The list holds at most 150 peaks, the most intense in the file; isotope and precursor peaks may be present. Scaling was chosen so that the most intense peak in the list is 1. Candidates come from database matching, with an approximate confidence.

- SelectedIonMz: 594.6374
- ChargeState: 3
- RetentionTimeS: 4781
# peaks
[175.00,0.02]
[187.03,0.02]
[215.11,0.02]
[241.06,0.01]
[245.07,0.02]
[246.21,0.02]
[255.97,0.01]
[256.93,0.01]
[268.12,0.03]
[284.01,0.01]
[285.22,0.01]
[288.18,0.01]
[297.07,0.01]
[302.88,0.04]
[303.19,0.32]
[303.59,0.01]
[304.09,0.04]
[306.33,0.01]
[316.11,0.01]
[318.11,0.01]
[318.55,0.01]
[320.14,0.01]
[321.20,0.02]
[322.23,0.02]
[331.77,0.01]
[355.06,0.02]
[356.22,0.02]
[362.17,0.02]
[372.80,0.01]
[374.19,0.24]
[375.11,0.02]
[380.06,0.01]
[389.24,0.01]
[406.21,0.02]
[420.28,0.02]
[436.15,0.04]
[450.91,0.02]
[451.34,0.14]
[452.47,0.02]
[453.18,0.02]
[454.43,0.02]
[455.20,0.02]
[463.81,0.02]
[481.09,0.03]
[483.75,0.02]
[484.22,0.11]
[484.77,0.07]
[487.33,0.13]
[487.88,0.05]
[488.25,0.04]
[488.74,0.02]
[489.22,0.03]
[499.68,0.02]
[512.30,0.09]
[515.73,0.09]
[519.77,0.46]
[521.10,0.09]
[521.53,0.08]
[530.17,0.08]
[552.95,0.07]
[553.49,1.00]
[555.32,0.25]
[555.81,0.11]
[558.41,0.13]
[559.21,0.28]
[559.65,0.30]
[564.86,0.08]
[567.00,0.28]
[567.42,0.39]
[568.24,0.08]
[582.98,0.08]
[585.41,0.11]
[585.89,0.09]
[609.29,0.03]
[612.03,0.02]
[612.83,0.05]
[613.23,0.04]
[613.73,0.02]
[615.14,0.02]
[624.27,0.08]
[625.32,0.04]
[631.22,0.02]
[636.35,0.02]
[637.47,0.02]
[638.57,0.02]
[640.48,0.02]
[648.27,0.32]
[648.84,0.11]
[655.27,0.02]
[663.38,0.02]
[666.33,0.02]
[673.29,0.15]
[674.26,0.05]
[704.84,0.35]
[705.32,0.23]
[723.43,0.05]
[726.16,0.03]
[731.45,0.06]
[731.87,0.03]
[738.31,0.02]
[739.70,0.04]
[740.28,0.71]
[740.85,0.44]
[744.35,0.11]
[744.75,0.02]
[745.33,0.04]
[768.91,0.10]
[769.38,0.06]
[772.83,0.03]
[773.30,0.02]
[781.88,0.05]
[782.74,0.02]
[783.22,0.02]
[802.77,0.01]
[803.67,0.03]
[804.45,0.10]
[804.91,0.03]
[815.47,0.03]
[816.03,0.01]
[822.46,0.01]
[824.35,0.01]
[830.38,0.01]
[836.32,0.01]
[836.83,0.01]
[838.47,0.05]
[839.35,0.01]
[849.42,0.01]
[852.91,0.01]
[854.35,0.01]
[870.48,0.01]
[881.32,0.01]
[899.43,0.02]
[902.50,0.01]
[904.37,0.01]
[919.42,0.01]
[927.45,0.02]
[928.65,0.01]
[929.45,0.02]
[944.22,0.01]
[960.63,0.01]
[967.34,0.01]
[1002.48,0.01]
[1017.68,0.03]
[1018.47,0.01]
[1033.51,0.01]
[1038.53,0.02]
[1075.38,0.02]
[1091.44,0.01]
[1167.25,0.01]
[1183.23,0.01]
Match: (+304.21)-GFDVDEAADALAGAR
Conf.: secure, 99%
PTMs: a TMTpro tag on the N-terminus | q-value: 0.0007 | Protein match: Methylthioribose-1-phosphate isomerase (mtnA, A0A291Q9K0) | Precursor neutral mass: 1780.890 Da | Residues whose order the peaks leave open: G1-D3
Fragment annotation: 246.21 -> y2 +AR, 303.19 -> y3 +G, 374.19 -> y4 +A, 487.33 -> y5 +L, 558.41 -> y6 +A, 673.29 -> y7 +D, 744.35 -> y8 +A, 815.47 -> y9 +A, 624.27 -> b3 +(+304.21)-GFD, 723.43 -> b4 +V, 838.47 -> b5 +D, 484.22 -> b6++ +E, 1038.53 -> b7 +A, 519.77 -> b7++, 555.32 -> b8++ +A, 612.83 -> b9++ +D, 648.27 -> b10++ +A, 704.84 -> b11++ +L, 740.28 -> b12++ +A, 768.91 -> b13++ +G, 804.45 -> b14++ +A, 927.45 -> y10-NH3, 375.11 -> y4 isotope, 625.32 -> b3 isotope, 674.26 -> y7 isotope, 839.35 -> b5 isotope

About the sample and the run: The sample analysed here came from Streptomyces formicae. Conditions of this sample: material: whole-cell biomass; medium: SFM agar; time: 5 days growth. Protease used: trypsin. Recorded with CID fragmentation (instrument: Orbitrap Eclipse). MS2 resolution: low (0.5 m/z tolerance).